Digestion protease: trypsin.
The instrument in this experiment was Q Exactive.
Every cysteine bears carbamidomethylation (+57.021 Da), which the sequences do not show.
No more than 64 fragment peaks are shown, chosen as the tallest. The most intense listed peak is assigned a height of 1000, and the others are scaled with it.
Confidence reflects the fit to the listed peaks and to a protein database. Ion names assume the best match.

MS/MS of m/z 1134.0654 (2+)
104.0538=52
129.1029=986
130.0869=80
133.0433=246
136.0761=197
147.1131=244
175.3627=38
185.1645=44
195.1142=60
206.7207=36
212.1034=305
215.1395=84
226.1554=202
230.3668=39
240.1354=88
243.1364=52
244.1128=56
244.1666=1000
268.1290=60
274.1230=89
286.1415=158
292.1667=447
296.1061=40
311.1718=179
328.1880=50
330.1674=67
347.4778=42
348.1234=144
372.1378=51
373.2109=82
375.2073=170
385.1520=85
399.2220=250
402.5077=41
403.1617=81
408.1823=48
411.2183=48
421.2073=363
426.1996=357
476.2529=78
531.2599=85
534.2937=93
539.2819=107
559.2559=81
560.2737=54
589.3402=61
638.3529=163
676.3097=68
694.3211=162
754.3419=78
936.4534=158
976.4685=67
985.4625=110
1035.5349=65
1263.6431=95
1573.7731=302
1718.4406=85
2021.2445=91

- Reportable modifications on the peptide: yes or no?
  Modifications to report: none.

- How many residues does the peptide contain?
  19 residues in total.

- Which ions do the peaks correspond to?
  y1 +K at 147.1131 | y2 +P at 244.1666 | y3 +M at 375.2073 | y4 +T at 476.2529 | y5 +I at 589.3402 | y8 +TMD at 936.4534 | y9 +V at 1035.5349 | y11 +DL at 1263.6431 | b2 +YK at 292.1667 | b3 +E at 421.2073 | b4 +L at 534.2937 | b5 +C at 694.3211 | y1-H2O at 129.1029 | y1-NH3 at 130.0869 | y2-H2O at 226.1554 | b5-H2O at 676.3097 | PN internal at 212.1034 | IT internal at 215.1395 | EL internal at 243.1364 | LC internal at 274.1230 | PNV internal at 311.1718 | VDL internal at 328.1880 | DIT internal at 330.1674 | TMD internal at 348.1234 | CPN internal at 372.1378 | PNVD internal at 426.1996 | KELC internal at 531.2599 | PNVDL internal at 539.2819 | PNVDLV internal at 638.3529 | M immonium at 104.0538 | C(cam) immonium at 133.0433 | Y immonium at 136.0761

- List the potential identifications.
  {"YKELCPNVDLVTMDITMPK": "near certain"}

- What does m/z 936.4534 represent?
  m/z 936.4534 is due to y8, that is, the last 8 residues (TMDITMPK), charge 1+.

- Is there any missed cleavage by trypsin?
  1 altogether: after K2.